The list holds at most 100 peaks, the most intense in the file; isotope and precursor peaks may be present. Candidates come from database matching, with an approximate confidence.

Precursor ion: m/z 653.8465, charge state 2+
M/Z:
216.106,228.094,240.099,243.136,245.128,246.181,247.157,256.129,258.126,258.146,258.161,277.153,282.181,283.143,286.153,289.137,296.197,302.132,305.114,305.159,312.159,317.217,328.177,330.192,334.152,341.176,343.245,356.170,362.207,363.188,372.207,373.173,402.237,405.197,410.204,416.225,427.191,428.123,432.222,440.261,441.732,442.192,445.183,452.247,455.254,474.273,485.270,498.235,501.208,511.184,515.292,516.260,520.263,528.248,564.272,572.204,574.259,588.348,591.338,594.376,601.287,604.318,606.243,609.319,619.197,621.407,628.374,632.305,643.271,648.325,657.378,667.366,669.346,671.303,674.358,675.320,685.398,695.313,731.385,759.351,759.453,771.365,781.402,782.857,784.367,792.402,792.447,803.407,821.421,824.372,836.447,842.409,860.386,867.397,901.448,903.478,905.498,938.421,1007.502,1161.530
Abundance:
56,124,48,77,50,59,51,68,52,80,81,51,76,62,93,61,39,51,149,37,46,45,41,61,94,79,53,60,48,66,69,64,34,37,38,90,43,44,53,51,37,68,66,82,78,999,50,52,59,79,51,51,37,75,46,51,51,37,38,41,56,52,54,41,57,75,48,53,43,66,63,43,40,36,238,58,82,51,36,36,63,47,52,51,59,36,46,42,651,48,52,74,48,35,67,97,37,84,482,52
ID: LSVWFAEPMVK
Match confidence: firm, 98%
Theoretical neutral mass: 1305.6791 Da
Matched intensity: 32%
Cleavages seen: 5 of 10
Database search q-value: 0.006
Precursor neutral mass: 1305.678 Da
Peak annotations: 246.181: y2, 282.181: b3-H2O, 474.273: y4, 674.358: y6, 803.407: y7-H2O, 821.421: y7, 1007.502: y8

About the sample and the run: Species sampled: Arabidopsis thaliana. The sample: extract: IgG bead affinity purification, in-gel tryptic digest. Enzyme used for proteolysis: trypsin. For these measurements the instrument was maXis.